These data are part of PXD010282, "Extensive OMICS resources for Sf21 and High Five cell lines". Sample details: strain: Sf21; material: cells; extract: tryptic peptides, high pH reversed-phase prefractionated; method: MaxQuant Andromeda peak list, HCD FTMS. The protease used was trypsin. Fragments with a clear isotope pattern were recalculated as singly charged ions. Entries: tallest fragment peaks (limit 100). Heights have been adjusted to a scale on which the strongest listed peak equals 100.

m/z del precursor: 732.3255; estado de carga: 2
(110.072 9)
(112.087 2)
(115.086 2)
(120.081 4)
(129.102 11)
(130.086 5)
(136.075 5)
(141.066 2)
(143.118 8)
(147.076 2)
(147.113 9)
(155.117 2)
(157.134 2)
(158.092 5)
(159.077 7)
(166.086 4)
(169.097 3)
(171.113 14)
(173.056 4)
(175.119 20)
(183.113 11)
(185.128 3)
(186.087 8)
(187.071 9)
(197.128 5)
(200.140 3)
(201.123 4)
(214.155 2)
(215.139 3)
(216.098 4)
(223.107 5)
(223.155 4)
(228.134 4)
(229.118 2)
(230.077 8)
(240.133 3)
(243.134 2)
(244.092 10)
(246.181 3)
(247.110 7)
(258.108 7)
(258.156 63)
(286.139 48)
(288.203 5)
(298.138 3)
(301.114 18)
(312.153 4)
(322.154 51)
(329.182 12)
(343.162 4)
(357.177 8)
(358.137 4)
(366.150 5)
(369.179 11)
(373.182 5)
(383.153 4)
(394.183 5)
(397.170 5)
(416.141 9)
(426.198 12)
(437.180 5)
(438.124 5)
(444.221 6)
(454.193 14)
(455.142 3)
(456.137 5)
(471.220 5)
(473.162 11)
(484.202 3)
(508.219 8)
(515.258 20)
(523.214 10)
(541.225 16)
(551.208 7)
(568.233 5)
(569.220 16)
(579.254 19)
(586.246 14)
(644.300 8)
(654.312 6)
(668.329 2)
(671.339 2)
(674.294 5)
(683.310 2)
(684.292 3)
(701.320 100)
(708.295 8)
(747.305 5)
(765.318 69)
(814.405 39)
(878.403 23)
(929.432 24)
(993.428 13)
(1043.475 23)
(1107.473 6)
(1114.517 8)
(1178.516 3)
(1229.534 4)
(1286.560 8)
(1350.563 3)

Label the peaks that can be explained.
| m/z | ion |
|---|---|
| 701.32 | y7-CH4SO |
| 765.32 | y7 |
| 258.16 | y2-CH4SO |
| 322.15 | y2 |
| 286.14 | b3 |
| 814.41 | y8-CH4SO |
| 929.43 | y9-CH4SO |
| 1043.48 | y10-CH4SO |
| 878.40 | y8 |
| 175.12 | y1 |
| 515.26 | y5-CH4SO |
| 579.25 | y5 |
| 301.11 | DAN internal |
| 569.22 | b6-NH3 |
| 586.25 | b6 |
| 171.11 | b2 |
| 454.19 | b5-NH3 |
| 993.43 | y9 |
| 329.18 | a4 |
| 244.09 | GDA internal |
| 416.14 | DAND internal |
| 1286.56 | y13-CH4SO |
| 644.30 | y6-CH4SO |
| 1114.52 | y11-CH4SO |
| 708.30 | y6 |
| 143.12 | a2 |
| 508.22 | y4 |
| 357.18 | b4 |
| 258.11 | GEA internal |
| 444.22 | y4-CH4SO |
| 1107.47 | y10 |
| 471.22 | b5 |
| 747.31 | y7-H2O |
| 568.23 | b6-H2O |
| 373.18 | y3-CH4SO |
| 158.09 | y1-NH3 |
| 437.18 | y3 |
| 358.14 | GDAN internal |
| 343.16 | NDI internal |
| 1229.53 | y12-CH4SO |
| 1178.52 | y11 |
| 1350.56 | y13 |
| 112.09 | Imm-R-NH3 |

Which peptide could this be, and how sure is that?
IGDANDIGEAADM[+15.9949]R, probability 99%

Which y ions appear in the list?
y1, y2, y3, y4, y5, y6, y7, y8, y9, y10, y11 and y13.

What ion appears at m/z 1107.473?
Ion y10 is the peak at m/z 1107.473: the last 10 residues (NDIGEAADMR), charge 1+.

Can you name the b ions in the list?
b2, b3, b4, b5 and b6.

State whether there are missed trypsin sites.
No site was missed.